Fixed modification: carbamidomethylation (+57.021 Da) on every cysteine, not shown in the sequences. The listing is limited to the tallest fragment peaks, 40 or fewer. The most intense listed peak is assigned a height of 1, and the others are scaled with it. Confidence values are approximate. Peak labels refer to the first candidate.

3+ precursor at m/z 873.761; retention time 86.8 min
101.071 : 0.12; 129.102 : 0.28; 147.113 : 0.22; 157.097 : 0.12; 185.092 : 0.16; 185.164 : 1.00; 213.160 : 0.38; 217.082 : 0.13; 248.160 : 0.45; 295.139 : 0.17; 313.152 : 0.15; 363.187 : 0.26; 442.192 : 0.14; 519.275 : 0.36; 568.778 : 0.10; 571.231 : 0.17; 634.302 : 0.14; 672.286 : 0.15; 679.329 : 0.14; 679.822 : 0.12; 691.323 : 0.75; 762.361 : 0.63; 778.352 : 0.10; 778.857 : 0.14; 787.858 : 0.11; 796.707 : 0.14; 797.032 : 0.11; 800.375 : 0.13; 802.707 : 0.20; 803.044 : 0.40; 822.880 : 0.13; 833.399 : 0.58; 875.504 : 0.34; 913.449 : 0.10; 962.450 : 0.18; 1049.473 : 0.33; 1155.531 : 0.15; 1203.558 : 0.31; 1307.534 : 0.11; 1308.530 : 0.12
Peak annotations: Q immonium at 101.071; y1-H2O at 129.102; y1 at 147.113; internal GV at 157.097; internal PS at 185.092; a2 at 185.164; b2 at 213.160; internal ES at 217.082; y2 at 248.160; internal PSQ-H2O at 295.139; internal PSQ at 313.152; y3 at 363.187; internal PSQE at 442.192; y5 at 519.275; internal PSQEE at 571.231; y6 at 634.302; internal PSQEET at 672.286; y7 at 691.323; y8 at 762.361; y23^3+ at 802.707; y23^3+ 13C at 803.044; y9 at 833.399; y11 at 1049.473; y23^2+ at 1203.558
Best match: LVPSQEETKLSVEESEAAGDGVDTK isolated at M+1
Estimated confidence: high, 90%
Modified residues: none; Share of listed intensity explained: 77%; Protein match: Nuclear autoantigenic sperm protein (NASP, P49321); Taxon: Homo sapiens; Order not shown by the fragments: L1-V2, P3-E14, S15-E16, G21-V22

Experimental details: The sample analysed here came from Homo sapiens. The sample: strain: primary erythroid progenitor (CFU-E) cells; material: whole cell lysate; clinical group: healthy donor; treatment: unstimulated, growth factor deprived; method: label-free LC-MS/MS, Q Exactive. enzyme=trypsin. Fragmentation type: HCD.